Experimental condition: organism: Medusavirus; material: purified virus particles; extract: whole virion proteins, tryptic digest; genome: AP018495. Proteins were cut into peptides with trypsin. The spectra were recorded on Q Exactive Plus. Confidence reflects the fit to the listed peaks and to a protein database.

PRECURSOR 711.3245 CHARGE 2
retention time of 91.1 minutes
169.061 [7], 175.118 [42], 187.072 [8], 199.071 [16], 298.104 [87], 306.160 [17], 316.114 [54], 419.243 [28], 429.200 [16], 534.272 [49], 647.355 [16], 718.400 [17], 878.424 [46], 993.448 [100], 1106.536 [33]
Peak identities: [(175.118, "y1"), (306.160, "y2"), (419.243, "y3"), (534.272, "y4"), (647.355, "y5"), (718.400, "y6"), (878.424, "y7"), (993.448, "y8"), (1106.536, "y9"), (187.072, "b2"), (316.114, "b3"), (429.200, "b4"), (169.061, "b2-18"), (298.104, "b3-18")]
Interpretation: [+42.0106]-GSELDC[+57.0215]ALDLMR
Reliability: 0.99
PTMs: acetylation on the N-terminus and carbamidomethylation on C6
Formula: C57H96N16O22S2
Precursor error: +1.3 ppm
Bonds covered: 10 of 11
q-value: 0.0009
Neutral mass: 1420.634 Da